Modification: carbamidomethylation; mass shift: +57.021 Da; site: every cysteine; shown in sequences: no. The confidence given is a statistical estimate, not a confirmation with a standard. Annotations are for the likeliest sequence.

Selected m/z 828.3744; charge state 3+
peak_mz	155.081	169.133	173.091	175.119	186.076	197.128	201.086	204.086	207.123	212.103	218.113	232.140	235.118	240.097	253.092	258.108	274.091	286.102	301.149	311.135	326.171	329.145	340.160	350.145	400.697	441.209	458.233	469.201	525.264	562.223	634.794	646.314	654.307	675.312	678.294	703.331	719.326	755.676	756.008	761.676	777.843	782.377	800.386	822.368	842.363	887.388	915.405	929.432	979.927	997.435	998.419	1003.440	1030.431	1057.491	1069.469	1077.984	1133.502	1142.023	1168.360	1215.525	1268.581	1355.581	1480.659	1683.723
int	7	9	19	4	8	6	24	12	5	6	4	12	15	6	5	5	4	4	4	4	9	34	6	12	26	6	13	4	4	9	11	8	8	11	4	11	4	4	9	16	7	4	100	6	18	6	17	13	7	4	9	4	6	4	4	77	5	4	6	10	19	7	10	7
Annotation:
mz,ion
175.119,y(1)
232.140,y(2)
458.233,y(4)
646.314,y(6)
703.331,y(7)
800.386,y(8)
400.697,y(8)²⁺
929.432,y(9)
1057.491,y(10)
1268.581,y(12)
634.794,y(12)²⁺
1480.659,y(14)
915.405,y(17)²⁺
979.927,y(18)²⁺
1077.984,y(20)²⁺
1142.023,y(21)²⁺
761.676,y(21)³⁺
201.086,b(2)
329.145,b(3)
525.264,b(5)
654.307,b(6)
1003.440,b(9)
1215.525,b(11)
777.843,b(14)²⁺
1683.723,b(15)
842.363,b(15)²⁺
441.209,y(4)-NH3
782.377,y(8)-H2O
1069.469,y(20)-NH3²⁺
1133.502,y(21)-NH3²⁺
311.135,b(3)-H2O
173.091,a(2)
301.149,a(3)
822.368,precursor-H2O³⁺
155.081,internal-PG
169.133,internal-PV-CO
197.128,internal-PV
207.123,internal-PH-CO
212.103,internal-PN
235.118,internal-PH
240.097,internal-EQ-H2O
253.092,internal-HD
258.108,internal-EQ
326.171,internal-PVE
340.160,internal-PNQ
350.145,internal-PHD
469.201,internal-PNQE
562.223,internal-PHDPD
675.312,internal-PVEPHD
Sequences that fit:
  AEQPVEPHDPDPNQEPGSTPEGR 99%
PTMs: none; Theoretical neutral mass: 2482.0997 Da; Backbone bonds with an ion: 14 of 22; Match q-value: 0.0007; Order not fixed by the main ion series: A1-E2, P4-V5, P7-D9, P10-D11, P12-N13, S18-T19, P20-E21

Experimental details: Protease: trypsin. Ions fragmented via HCD.